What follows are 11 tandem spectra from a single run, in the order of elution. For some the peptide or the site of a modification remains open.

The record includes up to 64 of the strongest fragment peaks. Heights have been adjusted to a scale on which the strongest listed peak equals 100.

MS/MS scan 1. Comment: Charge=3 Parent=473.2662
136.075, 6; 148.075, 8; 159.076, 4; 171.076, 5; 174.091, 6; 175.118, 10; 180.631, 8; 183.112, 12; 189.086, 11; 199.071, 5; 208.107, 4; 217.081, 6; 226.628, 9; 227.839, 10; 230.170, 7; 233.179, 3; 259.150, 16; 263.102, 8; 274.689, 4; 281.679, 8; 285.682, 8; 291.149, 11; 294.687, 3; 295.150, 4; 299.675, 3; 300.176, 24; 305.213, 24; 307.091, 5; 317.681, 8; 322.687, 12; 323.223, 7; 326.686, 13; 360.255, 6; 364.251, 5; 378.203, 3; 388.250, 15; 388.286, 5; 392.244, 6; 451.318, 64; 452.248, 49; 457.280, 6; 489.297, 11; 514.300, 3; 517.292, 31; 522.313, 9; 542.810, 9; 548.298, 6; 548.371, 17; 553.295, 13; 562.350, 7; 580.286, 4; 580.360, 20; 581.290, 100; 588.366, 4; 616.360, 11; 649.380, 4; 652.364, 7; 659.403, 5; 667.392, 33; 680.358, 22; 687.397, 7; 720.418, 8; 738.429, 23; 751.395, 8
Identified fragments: y1 (451.318); y2 (580.360); y3 (667.392); y4 (738.429); b1 (452.248); b2 (581.290); b3 (680.358); b4 (751.395); y2-H2O (562.350); y2-H2O^2 (281.679); y3-H2O (649.380); y4-H2O (720.418); b2-CH4SO (517.292); b3-CH4SO (616.360); b4-CH4SO (687.397); a2 (553.295); a3 (652.364); int(AS) (159.076); int(SE-CO) (189.086); int(SE-H2O) (199.071); int(SE) (217.081); cleaved tag (305.213)
Proposed sequence: (+304.21)-M(+15.99)EVASEK(+304.21) - high
Modifications: a TMTpro tag on the N-terminus, oxidation on M1 and a TMTpro tag on K7 | Formula: C48[13C]14H106N10[15N]4O20S | Precursor mass error: -0.8 ppm | Protein's organism: Homo sapiens | Precursor neutral mass: 1416.777 Da

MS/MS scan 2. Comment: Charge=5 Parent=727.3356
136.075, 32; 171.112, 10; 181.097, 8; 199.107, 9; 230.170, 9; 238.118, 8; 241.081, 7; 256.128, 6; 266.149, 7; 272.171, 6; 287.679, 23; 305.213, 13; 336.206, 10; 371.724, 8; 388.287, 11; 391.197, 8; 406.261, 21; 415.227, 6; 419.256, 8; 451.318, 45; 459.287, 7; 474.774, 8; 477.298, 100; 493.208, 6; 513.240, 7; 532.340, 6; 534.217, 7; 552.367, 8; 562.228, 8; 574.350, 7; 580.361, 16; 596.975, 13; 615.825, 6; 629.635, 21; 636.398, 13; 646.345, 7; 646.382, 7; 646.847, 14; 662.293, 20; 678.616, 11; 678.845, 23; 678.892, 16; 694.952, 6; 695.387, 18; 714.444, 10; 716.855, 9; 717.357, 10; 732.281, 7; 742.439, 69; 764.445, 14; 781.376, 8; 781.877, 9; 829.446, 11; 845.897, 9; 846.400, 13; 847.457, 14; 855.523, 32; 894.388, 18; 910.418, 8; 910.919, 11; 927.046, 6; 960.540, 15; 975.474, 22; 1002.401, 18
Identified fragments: y1 (451.318); y2 (580.361); y3 (695.387); y9^2 (716.855); y10^2 (781.376); y11^2 (845.897); y12^2 (910.418); b1 (406.261); b2 (477.298); b3 (574.350); b5 (742.439); b6 (855.523); b2-H2O (459.287); a5 (714.444); int(PT-CO) (171.112); int(PT-H2O) (181.097); int(PT) (199.107); int(PTG-H2O) (238.118); int(PTG) (256.128); int(APP) (266.149); int(PTGYD) (534.217); immonium Y (136.075); cleaved tag (305.213); y9^2 isotope (717.357); y10^2 isotope (781.877); y11^2 isotope (846.400); y12^2 isotope (910.919)
Proposed sequence: (+304.21)-TAPPALPTGYDS(+79.97)EEEEESRPM(+15.99)SYDEK(+304.21) - low; (+304.21)-TAPPALPT(+79.97)GYDSEEEEESRPM(+15.99)SYDEK(+304.21) - very low; (+304.21)-TAPPALPTGY(+79.97)DSEEEEESRPM(+15.99)SYDEK(+304.21) - very low
Protein's organism: Homo sapiens | Precursor neutral mass: 3631.642 Da

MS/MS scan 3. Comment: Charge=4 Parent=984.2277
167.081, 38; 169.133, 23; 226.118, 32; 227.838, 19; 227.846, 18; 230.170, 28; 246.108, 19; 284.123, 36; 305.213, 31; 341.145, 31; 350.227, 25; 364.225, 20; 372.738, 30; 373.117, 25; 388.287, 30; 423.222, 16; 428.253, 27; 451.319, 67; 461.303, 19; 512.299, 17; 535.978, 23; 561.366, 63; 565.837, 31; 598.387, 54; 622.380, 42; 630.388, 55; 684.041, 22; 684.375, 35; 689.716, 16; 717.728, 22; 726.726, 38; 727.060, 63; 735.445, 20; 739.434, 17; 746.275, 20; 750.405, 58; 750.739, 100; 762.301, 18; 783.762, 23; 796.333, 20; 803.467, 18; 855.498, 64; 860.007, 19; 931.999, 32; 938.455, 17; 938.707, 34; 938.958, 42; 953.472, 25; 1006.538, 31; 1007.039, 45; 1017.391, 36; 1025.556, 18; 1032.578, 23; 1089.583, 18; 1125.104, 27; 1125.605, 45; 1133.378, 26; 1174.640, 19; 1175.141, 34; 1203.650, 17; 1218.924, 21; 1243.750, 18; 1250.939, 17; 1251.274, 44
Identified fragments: y10 (1133.378); b4^2 (565.837); b5 (1243.750); b5^2 (622.380); b7^2 (739.434); b8^3 (512.299); b9^2 (803.467); b9^3 (535.978); b10^2 (860.007); b13^2 (1025.556); b13^3 (684.041); b14^2 (1089.583); b14^3 (726.726); b15^2 (1125.104); b15^3 (750.405); b16^2 (1174.640); int(GPA) (226.118); int(PAD) (284.123); int(GPAD) (341.145); int(PC(+57.02)D) (373.117); cleaved tag (305.213); b13^3 isotope (684.375); b14^3 isotope (727.060); b15^3 isotope (750.739); b15^2 isotope (1125.605); b16^2 isotope (1175.141)
Proposed sequence: (+304.21)-K(+304.21)YTELPHGAISEDQAVGPADIPC(+57.02)DS(+79.97)TGQTST - very low; (+304.21)-K(+304.21)YTELPHGAISEDQAVGPADIPC(+57.02)DST(+79.97)GQTST - very low; (+304.21)-K(+304.21)YTELPHGAISEDQAVGPADIPC(+57.02)DSTGQTS(+79.97)T - very low; (+304.21)-K(+304.21)YTELPHGAISEDQAVGPADIPC(+57.02)DSTGQT(+79.97)ST - very low
Protein's organism: Homo sapiens | Precursor neutral mass: 3932.882 Da

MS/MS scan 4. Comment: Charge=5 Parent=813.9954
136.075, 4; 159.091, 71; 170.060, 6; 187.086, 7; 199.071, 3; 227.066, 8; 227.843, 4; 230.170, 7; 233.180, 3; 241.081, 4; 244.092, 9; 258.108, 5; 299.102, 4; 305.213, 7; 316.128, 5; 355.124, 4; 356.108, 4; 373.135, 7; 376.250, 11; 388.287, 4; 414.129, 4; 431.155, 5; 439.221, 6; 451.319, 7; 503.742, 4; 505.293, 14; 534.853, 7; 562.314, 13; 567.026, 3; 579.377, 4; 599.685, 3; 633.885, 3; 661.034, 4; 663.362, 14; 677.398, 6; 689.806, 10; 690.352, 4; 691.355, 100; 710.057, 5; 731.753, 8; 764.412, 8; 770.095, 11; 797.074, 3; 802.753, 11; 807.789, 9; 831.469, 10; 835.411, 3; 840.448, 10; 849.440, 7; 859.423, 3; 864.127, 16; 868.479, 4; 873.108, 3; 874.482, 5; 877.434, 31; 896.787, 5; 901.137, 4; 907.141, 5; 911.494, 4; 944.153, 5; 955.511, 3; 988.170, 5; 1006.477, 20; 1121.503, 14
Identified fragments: y1 (451.319); y2 (579.377); y4^2 (534.853); y7^3 (599.685); y11^3 (797.074); y12^3 (835.411); y13^3 (873.108); y14^3 (896.787); b1 (376.250); b2 (505.293); b3 (562.314); b4 (691.355); b5 (877.434); b6 (1006.477); b7 (1121.503); y6-H3PO4^2 (633.885); b5-H2O (859.423); a4 (663.362); a5 (849.440); int(DQ) (244.092); int(QE) (258.108); int(EW) (316.128); int(EDQ-H2O) (355.124); int(EDQ) (373.135); int(WED) (431.155); immonium Y (136.075); immonium W (159.091); cleaved tag (305.213)
Proposed sequence: (+304.21)-AEGEWEDQEALDYFS(+79.97)DK(+304.21)ES(+79.97)GK(+304.21)QK(+304.21) - medium; (+304.21)-AEGEWEDQEALDY(+79.97)FSDK(+304.21)ES(+79.97)GK(+304.21)QK(+304.21) - very low; (+304.21)-AEGEWEDQEALDY(+79.97)FS(+79.97)DK(+304.21)ESGK(+304.21)QK(+304.21) - very low
Protein's organism: Homo sapiens | Precursor neutral mass: 4064.941 Da

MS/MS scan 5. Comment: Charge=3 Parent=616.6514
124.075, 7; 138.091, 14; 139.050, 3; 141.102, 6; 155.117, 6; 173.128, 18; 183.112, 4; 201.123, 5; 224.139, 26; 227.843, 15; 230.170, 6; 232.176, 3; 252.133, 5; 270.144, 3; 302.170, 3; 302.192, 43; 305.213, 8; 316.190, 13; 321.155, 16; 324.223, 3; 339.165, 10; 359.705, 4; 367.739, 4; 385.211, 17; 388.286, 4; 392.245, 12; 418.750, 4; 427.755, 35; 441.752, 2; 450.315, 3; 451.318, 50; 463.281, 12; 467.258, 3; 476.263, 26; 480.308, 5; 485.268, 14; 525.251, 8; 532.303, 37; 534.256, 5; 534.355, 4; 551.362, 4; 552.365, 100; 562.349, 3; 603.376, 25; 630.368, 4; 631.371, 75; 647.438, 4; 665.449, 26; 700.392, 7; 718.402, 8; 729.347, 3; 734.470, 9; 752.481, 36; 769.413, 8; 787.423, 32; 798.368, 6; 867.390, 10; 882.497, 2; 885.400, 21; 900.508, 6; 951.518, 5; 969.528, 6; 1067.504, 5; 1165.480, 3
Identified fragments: y1 (451.318); y2 (552.365); y3 (665.449); y4 (752.481); b1 (392.245); b2 (463.281); b4 (729.347); y2-H2O (534.355); y3-H2O (647.438); y3-H2O^2 (324.223); y4-H2O (734.470); y4-H2O^2 (367.739); b3-H3PO4 (532.303); b4-H3PO4 (631.371); b5-H3PO4 (718.402); b5-H2O (798.368); b6-H3PO4 (885.400); b8-H2O (1165.480); int(IS-CO) (173.128); int(IS-H2O) (183.112); int(IS) (201.123); int(SLT) (302.170); cleaved tag (305.213)
Proposed sequence: (+304.21)-SAS(+79.97)VSS(+79.97)ISLTK(+304.21) - fairly high
Modifications: a TMTpro tag on the N-terminus, phosphorylation on S3, phosphorylation on S6 and a TMTpro tag on K11 | Formula: C61[13C]14H134N14[15N]4O30P2 | Precursor mass error: -0.9 ppm | Protein's organism: Homo sapiens | Precursor neutral mass: 1846.932 Da

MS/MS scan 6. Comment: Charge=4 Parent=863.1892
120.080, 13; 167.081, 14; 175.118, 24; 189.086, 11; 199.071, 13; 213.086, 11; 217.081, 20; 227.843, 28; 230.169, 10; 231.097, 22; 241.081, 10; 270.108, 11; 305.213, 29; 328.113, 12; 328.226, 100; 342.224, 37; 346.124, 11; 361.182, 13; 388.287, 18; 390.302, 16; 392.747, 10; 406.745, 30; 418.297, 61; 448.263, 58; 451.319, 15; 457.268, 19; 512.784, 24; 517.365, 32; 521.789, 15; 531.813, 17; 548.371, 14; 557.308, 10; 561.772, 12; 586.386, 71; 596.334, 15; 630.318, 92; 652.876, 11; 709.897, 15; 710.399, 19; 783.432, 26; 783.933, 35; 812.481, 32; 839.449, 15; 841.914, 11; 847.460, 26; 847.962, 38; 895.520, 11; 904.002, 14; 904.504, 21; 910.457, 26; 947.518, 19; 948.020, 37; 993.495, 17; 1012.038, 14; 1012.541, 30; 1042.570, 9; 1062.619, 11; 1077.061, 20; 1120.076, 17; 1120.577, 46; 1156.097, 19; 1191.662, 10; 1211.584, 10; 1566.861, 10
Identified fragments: y1 (175.118); y3 (361.182); y6 (630.318); y7 (1062.619); y7^2 (531.813); y8 (1191.662); y8^2 (596.334); y9^2 (652.876); y10^2 (709.897); y11^2 (783.432); y12^2 (847.460); y13^2 (904.002); y14^2 (947.518); y15^2 (1012.038); y17^2 (1120.076); b1 (418.297); b2 (517.365); b5 (910.457); b8 (1211.584); b3-H3PO4 (586.386); b5-H3PO4 (812.481); b6-H2O (993.495); b7-H3PO4 (1042.570); a1 (390.302); int(SE-CO) (189.086); int(SE-H2O) (199.071); int(ET-H2O) (213.086); int(SE) (217.081); int(ET) (231.097); int(SEE-H2O) (328.113); int(SEE) (346.124); immonium F (120.080); cleaved tag (305.213); y10^2 isotope (710.399); y11^2 isotope (783.933); y12^2 isotope (847.962); y13^2 isotope (904.504); y14^2 isotope (948.020); y15^2 isotope (1012.541)
Proposed sequence: (+304.21)-LVS(+79.97)PETEASEESLQFNLEK(+304.21)PATGER - high
Modifications: a TMTpro tag on the N-terminus, phosphorylation on S3 and a TMTpro tag on K19 | Formula: C134[13C]14H240N33[15N]4O54P | Precursor mass error: +0.5 ppm | Protein's organism: Homo sapiens | Precursor neutral mass: 3448.728 Da

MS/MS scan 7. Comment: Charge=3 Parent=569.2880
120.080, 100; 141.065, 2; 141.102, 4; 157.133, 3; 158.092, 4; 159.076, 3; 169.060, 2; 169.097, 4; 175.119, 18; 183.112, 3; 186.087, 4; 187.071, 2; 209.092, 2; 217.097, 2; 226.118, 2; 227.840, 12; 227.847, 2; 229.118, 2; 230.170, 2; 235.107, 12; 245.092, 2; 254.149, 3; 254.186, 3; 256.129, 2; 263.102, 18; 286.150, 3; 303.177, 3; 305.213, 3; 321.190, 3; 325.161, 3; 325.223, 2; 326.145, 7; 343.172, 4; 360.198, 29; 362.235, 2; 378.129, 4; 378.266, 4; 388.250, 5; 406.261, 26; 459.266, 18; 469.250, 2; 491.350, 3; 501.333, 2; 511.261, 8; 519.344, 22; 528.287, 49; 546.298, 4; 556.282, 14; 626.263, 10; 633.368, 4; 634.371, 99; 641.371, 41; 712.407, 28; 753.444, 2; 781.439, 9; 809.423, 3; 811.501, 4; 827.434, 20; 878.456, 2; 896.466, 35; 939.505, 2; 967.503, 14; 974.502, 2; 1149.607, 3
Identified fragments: y1 (175.119); y2 (303.177); y3 (360.198); y4 (459.266); y5 (626.263); b1 (406.261); b2 (519.344); b3 (634.371); b4 (781.439); b5 (896.466); b6 (967.503); y1-NH3 (158.092); y2-NH3 (286.150); y3-NH3 (343.172); y5-H3PO4 (528.287); y6-H3PO4 (641.371); y6-H3PO4^2 (321.190); y7-H3PO4 (712.407); y8-H3PO4 (827.434); y9-H3PO4 (974.502); b2-H2O (501.333); b5-H2O (878.456); b8-H3PO4 (1149.607); a1 (378.266); a2 (491.350); a4 (753.444); a6 (939.505); int(DA-CO) (159.076); int(GQ) (186.087); int(DA) (187.071); int(LD) (229.118); int(DF-CO) (235.107); int(DF) (263.102); int(DFD) (378.129); immonium F (120.080); cleaved tag (305.213)
Proposed sequence: (+304.21)-TLDFDALS(+79.97)VGQR - high
Modifications: a TMTpro tag on the N-terminus and phosphorylation on S8 | Formula: C65[13C]7H118N17[15N]2O26P | Precursor mass error: +0.8 ppm | Protein's organism: Homo sapiens | Precursor neutral mass: 1704.842 Da

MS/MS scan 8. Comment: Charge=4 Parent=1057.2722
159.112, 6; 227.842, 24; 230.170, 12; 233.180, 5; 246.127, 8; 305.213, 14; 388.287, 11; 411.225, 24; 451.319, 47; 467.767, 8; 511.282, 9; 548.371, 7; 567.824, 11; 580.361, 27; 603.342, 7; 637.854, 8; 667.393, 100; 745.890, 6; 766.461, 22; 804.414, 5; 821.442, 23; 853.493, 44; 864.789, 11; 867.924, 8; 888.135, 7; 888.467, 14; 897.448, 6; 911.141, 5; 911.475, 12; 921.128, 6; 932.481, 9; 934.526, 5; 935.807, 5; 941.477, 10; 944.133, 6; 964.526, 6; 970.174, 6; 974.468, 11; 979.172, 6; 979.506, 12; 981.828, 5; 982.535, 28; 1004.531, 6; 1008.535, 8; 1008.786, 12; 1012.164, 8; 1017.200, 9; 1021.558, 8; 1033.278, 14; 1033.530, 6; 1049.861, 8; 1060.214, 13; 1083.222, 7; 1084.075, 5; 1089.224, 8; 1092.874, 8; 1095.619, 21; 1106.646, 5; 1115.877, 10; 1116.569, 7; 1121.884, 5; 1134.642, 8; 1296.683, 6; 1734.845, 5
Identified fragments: y1 (451.319); y2 (580.361); y3 (667.393); y4 (766.461); y5 (853.493); y6 (982.535); y7 (1095.619); b5 (821.442); b5^2 (411.225); b6 (934.526); b6^2 (467.767); b7 (1021.558); b7^2 (511.282); b8 (1134.642); b8^2 (567.824); b9^2 (603.342); y6-H2O (964.526); b5-NH3 (804.414); b7-NH3 (1004.531); b10-H3PO4^2 (637.854); b12-H3PO4^2 (745.890); b14-H3PO4 (1734.845); b14-H3PO4^2 (867.924); b15-H3PO4^2 (1084.075); a8 (1106.646); cleaved tag (305.213)
Proposed sequence: (+304.21)-RASSDLSIAS(+79.97)SEEDK(+304.21)LS(+79.97)QNAC(+57.02)ILESVSEK(+304.21) - fairly high; (+304.21)-RASSDLSIASS(+79.97)EEDK(+304.21)LS(+79.97)QNAC(+57.02)ILESVSEK(+304.21) - very low
Modifications: a TMTpro tag on the N-terminus, phosphorylation on S10, a TMTpro tag on K15, phosphorylation on S17, carbamidomethylation on C21 and a TMTpro tag on K29 | Formula: C152[13C]21H294N40[15N]6O68P2S | Precursor mass error: -2.1 ppm | Protein's organism: Homo sapiens | Precursor neutral mass: 4225.060 Da

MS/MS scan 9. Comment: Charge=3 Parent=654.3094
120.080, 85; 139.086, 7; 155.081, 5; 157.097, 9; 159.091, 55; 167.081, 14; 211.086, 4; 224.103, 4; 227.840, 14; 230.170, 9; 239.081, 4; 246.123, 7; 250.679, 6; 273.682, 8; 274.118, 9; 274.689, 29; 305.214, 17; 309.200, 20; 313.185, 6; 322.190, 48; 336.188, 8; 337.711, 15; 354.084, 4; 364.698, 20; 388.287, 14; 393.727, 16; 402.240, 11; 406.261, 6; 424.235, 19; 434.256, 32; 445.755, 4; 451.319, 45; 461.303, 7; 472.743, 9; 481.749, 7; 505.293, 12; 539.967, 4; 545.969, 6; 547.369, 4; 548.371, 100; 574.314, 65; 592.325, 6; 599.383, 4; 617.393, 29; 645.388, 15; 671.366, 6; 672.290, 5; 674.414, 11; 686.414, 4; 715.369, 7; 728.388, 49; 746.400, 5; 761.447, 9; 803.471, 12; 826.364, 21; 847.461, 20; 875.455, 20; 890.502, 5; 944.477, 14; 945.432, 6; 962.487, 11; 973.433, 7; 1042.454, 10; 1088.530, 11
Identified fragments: y1 (451.319); y2 (548.371); y2^2 (274.689); y3 (715.369); b1 (434.256); b2 (505.293); b3 (672.290); b5 (826.364); b6 (973.433); y3-H3PO4 (617.393); y3-H3PO4^2 (309.200); y4-H3PO4 (803.471); y4-H3PO4^2 (402.240); y5-H3PO4 (890.502); y5-H3PO4^2 (445.755); b3-H3PO4 (574.314); b4-H3PO4 (671.366); b5-H3PO4 (728.388); b6-H3PO4 (875.455); b7-H3PO4 (962.487); b7-H2O (1042.454); a1 (406.261); a6 (945.432); int(PG) (155.081); int(SW-CO) (246.123); int(SW) (274.118); int(WS(+79.97)) (354.084); immonium F (120.080); immonium W (159.091); cleaved tag (305.214)
Proposed sequence: (+304.21)-EAS(+79.97)PGFSWS(+79.97)PK(+304.21) - high
Modifications: a TMTpro tag on the N-terminus, phosphorylation on S3, phosphorylation on S9 and a TMTpro tag on K11 | Formula: C71[13C]14H129N15[15N]4O29P2 | Precursor mass error: +1.7 ppm | Protein's organism: Homo sapiens | Precursor neutral mass: 1959.906 Da

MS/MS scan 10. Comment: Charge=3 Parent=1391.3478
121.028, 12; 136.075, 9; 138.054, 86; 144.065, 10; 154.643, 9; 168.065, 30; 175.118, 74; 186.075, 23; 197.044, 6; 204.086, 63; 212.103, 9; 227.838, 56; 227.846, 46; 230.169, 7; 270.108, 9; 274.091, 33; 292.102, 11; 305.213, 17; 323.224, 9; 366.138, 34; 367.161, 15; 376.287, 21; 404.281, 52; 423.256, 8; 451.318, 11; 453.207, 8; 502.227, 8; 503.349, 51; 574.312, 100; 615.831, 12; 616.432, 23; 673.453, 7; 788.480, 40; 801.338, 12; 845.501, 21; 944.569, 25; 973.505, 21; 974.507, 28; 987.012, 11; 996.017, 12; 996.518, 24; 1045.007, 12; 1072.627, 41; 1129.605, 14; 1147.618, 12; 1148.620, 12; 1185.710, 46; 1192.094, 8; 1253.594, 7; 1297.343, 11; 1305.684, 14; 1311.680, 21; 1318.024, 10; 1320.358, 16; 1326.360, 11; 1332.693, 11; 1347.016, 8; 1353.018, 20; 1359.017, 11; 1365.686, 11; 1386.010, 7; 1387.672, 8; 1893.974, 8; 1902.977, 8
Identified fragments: y1 (175.118); y3 (453.207); y10 (1147.618); y10^2 (574.312); y19^2 (1045.007); b1 (404.281); b2 (503.349); b3 (616.432); b4 (673.453); b5 (788.480); b6 (845.501); b7 (944.569); b8 (1072.627); b9 (1185.710); y10-H2O (1129.605); y11-H3PO4^2 (615.831); y18-H3PO4 (1893.974); y19-H3PO4^2 (996.017); a1 (376.287); int(PGG) (212.103); int(PGD) (270.108); int(PPGD) (367.161); immonium Y (136.075); cleaved tag (305.213); y19-H3PO4^2 isotope (996.518); y10 isotope (1148.620)
Proposed sequence: (+304.21)-VVLGDGVQLPPGDYSTT(+79.97)PGGTLFSTT(+79.97)PGGTRIIYDR - low; (+304.21)-VVLGDGVQLPPGDYS(+79.97)TTPGGTLFSTT(+79.97)PGGTRIIYDR - very low; (+304.21)-VVLGDGVQLPPGDYST(+79.97)TPGGTLFSTT(+79.97)PGGTRIIYDR - very low
Precursor neutral mass: 4171.022 Da

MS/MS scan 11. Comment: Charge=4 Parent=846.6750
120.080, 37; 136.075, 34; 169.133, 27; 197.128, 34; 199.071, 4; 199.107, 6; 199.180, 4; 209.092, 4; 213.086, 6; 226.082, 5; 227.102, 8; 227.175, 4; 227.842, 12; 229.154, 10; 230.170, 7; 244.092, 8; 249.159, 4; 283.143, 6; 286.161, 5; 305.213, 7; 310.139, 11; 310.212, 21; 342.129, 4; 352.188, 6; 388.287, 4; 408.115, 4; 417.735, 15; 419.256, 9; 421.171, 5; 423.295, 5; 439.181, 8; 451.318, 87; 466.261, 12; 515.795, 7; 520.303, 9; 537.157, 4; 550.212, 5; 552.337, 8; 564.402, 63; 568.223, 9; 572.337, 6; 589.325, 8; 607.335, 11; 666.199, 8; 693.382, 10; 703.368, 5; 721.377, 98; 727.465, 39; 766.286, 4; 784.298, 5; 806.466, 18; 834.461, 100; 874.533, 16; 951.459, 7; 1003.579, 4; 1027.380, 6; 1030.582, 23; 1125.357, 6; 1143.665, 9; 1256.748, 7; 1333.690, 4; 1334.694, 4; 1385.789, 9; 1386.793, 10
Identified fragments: y1 (451.318); y2 (564.402); y3 (727.465); y4 (874.533); y5 (1003.579); y8 (1333.690); b1 (419.256); b2 (520.303); b3 (607.335); b4 (721.377); b5 (834.461); b7 (1030.582); b8 (1143.665); b9 (1256.748); b10 (1385.789); b3-H2O (589.325); b4-H2O (703.368); a4 (693.382); a5 (806.466); int(PV-CO) (169.133); int(PV) (197.128); int(EP-CO) (199.107); int(IL-CO) (199.180); int(EP-H2O) (209.092); int(EN-H2O) (226.082); int(EP) (227.102); int(IL) (227.175); int(EN) (244.092); int(IPV) (310.212); int(PET(+79.97)) (408.115); int(IPVI) (423.295); int(EPET(+79.97)) (537.157); int(PVILE) (552.337); int(PET(+79.97)EE) (666.199); immonium F (120.080); immonium Y (136.075); cleaved tag (305.213); y8 isotope (1334.694); b10 isotope (1386.793)
Proposed sequence: (+304.21)-NTSNIPVILEPET(+79.97)EESENEFYIK(+304.21) - medium; (+304.21)-NTSNIPVILEPETEES(+79.97)ENEFYIK(+304.21) - very low
Protein's organism: Homo sapiens | Precursor neutral mass: 3382.671 Da

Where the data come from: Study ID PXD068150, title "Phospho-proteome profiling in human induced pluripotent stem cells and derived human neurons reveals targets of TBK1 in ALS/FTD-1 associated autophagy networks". Sample from Homo sapiens. Cell pellets lysed in guanidine HCl, reduced, alkylated, LysC/trypsin digested, TMTpro 18-plex labelled and pooled; TiO2 phosphopeptide enrichment with flow-through kept; high-pH reversed-phase fractionation; Orbitrap LC-MS/MS with HCD MS2. Conditions of this sample: method: TMTpro 18-plex, Orbitrap HCD MS2. Cleavage enzyme: trypsin. The fragments were produced by HCD.